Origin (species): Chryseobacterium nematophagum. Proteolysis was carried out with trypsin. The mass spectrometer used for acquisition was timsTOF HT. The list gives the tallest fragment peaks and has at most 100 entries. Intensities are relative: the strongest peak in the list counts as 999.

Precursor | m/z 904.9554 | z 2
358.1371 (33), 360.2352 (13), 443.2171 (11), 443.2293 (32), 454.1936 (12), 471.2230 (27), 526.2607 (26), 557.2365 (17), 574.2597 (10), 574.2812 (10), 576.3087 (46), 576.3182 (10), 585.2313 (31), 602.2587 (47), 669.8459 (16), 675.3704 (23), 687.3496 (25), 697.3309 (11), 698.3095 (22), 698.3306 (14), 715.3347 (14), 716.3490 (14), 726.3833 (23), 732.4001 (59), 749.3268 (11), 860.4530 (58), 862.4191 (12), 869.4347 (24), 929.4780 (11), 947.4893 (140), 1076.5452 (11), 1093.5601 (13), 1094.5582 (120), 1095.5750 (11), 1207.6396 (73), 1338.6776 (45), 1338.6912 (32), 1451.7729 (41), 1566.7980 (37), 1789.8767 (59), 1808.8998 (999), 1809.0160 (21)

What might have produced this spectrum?
AGNDIMLFSQGVSEGKR
Match confidence: confident

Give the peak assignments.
{"b4": 358.1371, "y3": 360.2352, "b5-NH3": 454.1936, "b5": 471.2230, "y5": 576.3087, "b6-NH3": 585.2313, "b6": 602.2587, "y12^2": 669.8459, "y6": 675.3704, "a7": 687.3496, "b7-H2O": 697.3309, "b7-NH3": 698.3095, "b7": 715.3347, "y13^2": 726.3833, "y7": 732.4001, "y8": 860.4530, "b8": 862.4191, "y16^2": 869.4347, "y9-H2O": 929.4780, "y9": 947.4893, "y10-H2O": 1076.5452, "y10": 1094.5582, "y11": 1207.6396, "y12": 1338.6776, "y13": 1451.7729, "y14": 1566.7980, "prec": 1808.8998}

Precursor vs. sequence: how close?
Since the calculated m/z is 904.9516, the error works out to +4.2 ppm.

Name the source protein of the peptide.
beta-N-acetylhexosaminidase (D1631_00980, A0A3M7TCD3), residues 323 to 339; it is shared, with other genes numbering 1.